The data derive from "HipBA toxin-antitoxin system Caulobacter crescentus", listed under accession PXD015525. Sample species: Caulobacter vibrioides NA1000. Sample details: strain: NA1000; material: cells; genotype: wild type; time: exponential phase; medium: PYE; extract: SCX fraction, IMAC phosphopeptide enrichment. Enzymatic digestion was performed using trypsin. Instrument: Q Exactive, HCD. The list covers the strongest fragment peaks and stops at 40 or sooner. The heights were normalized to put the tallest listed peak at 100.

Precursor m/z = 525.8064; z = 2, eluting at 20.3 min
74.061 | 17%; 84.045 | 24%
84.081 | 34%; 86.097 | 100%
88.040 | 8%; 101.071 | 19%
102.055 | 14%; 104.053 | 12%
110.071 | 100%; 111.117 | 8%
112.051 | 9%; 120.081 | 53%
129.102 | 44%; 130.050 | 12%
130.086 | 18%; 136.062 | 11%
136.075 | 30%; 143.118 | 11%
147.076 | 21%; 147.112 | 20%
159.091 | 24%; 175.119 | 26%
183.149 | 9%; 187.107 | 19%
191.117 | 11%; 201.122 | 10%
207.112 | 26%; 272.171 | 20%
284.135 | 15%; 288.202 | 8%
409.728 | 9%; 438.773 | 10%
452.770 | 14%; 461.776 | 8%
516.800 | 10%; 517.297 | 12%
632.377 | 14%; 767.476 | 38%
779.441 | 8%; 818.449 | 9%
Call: RVLGLLDHQ
Conf.: 90%
Lower-ranked matches: none in contention
Calculated mass: 1049.5982 Da
Precursor mass error: +0.1 ppm
Share of listed intensity explained: 43%
Cleavages seen: 2 of 8
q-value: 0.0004
Protein match: Acyl-CoA dehydrogenase (CCNA_02128, A0A0H3CB66)
Species: Caulobacter vibrioides
Precursor neutral mass: 1049.598 Da
Identified fragments: y1 147.076; y2 284.135; b7 767.476; b8(2+) 452.770; y1-NH3 130.050; prec-H2O(2+) 516.800; prec-NH3(2+) 517.297; imm Q-NH3 84.045; imm L/I 86.097; imm D 88.040; imm Q 101.071; imm H 110.071